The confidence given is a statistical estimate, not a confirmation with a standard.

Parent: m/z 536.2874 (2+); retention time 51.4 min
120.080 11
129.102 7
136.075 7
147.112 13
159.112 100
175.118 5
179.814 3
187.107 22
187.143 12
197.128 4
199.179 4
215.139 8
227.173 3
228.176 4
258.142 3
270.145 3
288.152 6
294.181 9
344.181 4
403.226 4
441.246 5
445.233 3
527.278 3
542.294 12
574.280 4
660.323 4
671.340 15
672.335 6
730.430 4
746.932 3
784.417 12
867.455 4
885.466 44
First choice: SVTLETFFK
Confidence: near certain, 99%
Mods: none
Elemental formula: C51H78N10O15
Calculated monoisotopic mass: 1070.5648 Da
Precursor mass error: -4.3 ppm
Matched intensity: 83%
Bonds covered: 7 of 8
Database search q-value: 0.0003
From protein: Stress-activated map kinase-interacting protein 1 homolog (sinh-1, Q9NA80)
Protein positions: 545-553
Measured neutral mass: 1070.560 Da
Stretches of unproven order: S1-V2
Fragment assignments:
120.080 11 imm(F)
129.102 7 y1-H2O
136.075 7 unknown
147.112 13 y1
159.112 100 a2
175.118 5 unknown
179.814 3 unknown
187.107 22 b2
187.143 12 TL-CO internal
197.128 4 TL-H2O internal
199.179 4 unknown
215.139 8 TL internal
227.173 3 unknown
228.176 4 unknown
258.142 3 unknown
270.145 3 b3-H2O
288.152 6 b3
294.181 9 y2
344.181 4 TLE internal
403.226 4 unknown
441.246 5 y3
445.233 3 unknown
527.278 3 p-H2O^2+
542.294 12 y4
574.280 4 unknown
660.323 4 unknown
671.340 15 y5
672.335 6 unknown
730.430 4 unknown
746.932 3 unknown
784.417 12 y6
867.455 4 y7-H2O
885.466 44 y7

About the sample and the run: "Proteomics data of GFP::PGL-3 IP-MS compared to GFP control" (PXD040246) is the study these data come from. The analysed material came from Caenorhabditis elegans. Sample conditions: material: embryos; treatment: heat stress (26 °C); extract: GFP-Trap immunoprecipitation. Protease for the digest: trypsin. For these measurements the instrument was Orbitrap Exploris 480 and fragmentation was done by HCD.